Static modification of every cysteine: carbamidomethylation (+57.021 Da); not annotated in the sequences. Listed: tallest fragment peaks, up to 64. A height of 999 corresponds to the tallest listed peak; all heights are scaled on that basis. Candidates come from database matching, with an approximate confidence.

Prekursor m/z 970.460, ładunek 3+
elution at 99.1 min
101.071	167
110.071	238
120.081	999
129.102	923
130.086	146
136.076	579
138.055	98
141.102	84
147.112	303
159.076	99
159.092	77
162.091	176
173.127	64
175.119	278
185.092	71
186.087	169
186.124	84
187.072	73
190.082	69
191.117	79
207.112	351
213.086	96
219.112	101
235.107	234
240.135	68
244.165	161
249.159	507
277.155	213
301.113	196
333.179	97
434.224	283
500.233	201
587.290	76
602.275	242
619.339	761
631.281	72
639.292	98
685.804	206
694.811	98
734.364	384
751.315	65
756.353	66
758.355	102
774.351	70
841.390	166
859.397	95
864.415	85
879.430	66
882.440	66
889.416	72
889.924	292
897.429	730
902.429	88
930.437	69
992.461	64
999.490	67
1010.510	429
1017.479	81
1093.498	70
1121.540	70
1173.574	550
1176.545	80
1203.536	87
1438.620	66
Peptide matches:
1. FSPDGNRFATASADGQIYIYDGKTGEK picked at isotope +1: 0.45
2. FSPDGNRFATASADGQ[Deamidated]IYIYDGKTGEK: 0.45
Source protein: WD repeat-containing protein 1 (WDR1, O75083); Residues: 197-223; Protein's organism: Homo sapiens; Neutral mass: 2908.358 Da (M+1 peak)
Explained peaks, assuming the first: {"101.071": "immonium Q", "120.081": "immonium F", "129.102": "y1-H2O", "130.086": "y1-NH3", "136.076": "immonium Y", "147.112": "y1", "159.076": "internal-AS", "185.092": "internal-SP", "186.087": "internal-GQ", "186.124": "internal-GK", "187.072": "internal-AD", "191.117": "internal-FA-CO", "207.112": "a2", "213.086": "internal-PD", "219.112": "internal-FA", "235.107": "b2", "249.159": "internal-IY-CO", "277.155": "internal-IY", "301.113": "internal-DGQ", "333.179": "y3", "434.224": "y4", "587.290": "y10++", "619.339": "y6", "734.364": "y7", "774.351": "b7", "859.397": "b17-H2O++", "864.415": "y16-NH3++", "897.429": "y8", "992.461": "b9", "1010.510": "y9", "1093.498": "b10", "1173.574": "y10"}

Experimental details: Organism: Homo sapiens. Sample conditions: material: primary fibroblasts; treatment: interleukin 1-beta; extract: cytoplasmic fraction; method: Q Exactive, data-dependent, label-free. The protease used was trypsin. The peptide ions were fragmented by HCD.